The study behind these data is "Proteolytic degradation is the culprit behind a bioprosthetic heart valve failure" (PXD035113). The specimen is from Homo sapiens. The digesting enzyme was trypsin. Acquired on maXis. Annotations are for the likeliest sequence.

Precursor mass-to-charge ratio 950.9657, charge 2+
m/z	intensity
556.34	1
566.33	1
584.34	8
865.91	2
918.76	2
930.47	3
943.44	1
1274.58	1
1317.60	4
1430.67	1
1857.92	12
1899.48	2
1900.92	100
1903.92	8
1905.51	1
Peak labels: y11+ = 1317.60, y12+ = 1430.67, y15++ = 865.91, b6+ = 584.34, b6-H2O+ = 566.33, a6+ = 556.34, prec+ = 1900.92
Putative peptide: AVGDKLPEC[Carbamidomethyl]EAVC[Carbamidomethyl]GK[Carbamyl]PK 25%; else AVGDKLPEC[Carbamidomethyl]EAVC[Carbamidomethyl]GKPK[Carbamyl] 10%
Neutral mass: 1899.917 Da